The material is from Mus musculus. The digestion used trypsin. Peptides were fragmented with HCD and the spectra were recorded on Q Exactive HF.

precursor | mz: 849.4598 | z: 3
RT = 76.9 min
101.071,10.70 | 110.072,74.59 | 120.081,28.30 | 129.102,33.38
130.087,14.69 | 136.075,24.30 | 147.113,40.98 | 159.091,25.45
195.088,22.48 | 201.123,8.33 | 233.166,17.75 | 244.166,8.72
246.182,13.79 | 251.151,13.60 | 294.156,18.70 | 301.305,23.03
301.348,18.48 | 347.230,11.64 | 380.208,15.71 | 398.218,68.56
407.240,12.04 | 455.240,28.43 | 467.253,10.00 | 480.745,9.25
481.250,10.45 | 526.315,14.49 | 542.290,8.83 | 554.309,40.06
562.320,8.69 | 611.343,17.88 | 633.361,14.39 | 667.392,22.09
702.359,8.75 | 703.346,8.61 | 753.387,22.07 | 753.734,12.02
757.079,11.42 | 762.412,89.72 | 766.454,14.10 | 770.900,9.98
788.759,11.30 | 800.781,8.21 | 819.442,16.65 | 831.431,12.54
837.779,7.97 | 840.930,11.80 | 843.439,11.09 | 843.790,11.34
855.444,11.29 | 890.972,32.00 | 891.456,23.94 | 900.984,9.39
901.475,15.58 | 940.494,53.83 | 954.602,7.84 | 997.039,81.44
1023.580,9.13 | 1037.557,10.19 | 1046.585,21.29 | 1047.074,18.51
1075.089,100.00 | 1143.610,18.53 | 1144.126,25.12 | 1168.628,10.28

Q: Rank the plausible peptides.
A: FLHGVIVAADSRATAGAYIASQTVK (confidence 99%)

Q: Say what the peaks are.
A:
- immonium Q, 101.071
- immonium H, 110.072
- immonium F, 120.081
- y1-H2O, 129.102
- y1-NH3, 130.087
- immonium Y, 136.075
- y1, 147.113
- internal HG, 195.088
- internal TV, 201.123
- a2, 233.166
- y2, 246.182
- internal LH, 251.151
- internal HGV, 294.156
- y3, 347.230
- b3-H2O, 380.208
- b3, 398.218
- internal LHGV, 407.240
- b4, 455.240
- a5, 526.315
- b5, 554.309
- y5, 562.320
- y6, 633.361
- b6, 667.392
- y15++, 762.412
- b7, 766.454
- b17++, 819.442
- parent-NH3+++, 843.790
- y17++, 855.444
- y18++, 890.972
- y19++, 940.494
- y20++, 997.039
- y10, 1037.557
- y22++, 1075.089
- y23++, 1143.610

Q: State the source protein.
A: Proteasome subunit beta type-5 (Psmb5, O55234), residues 67 to 91.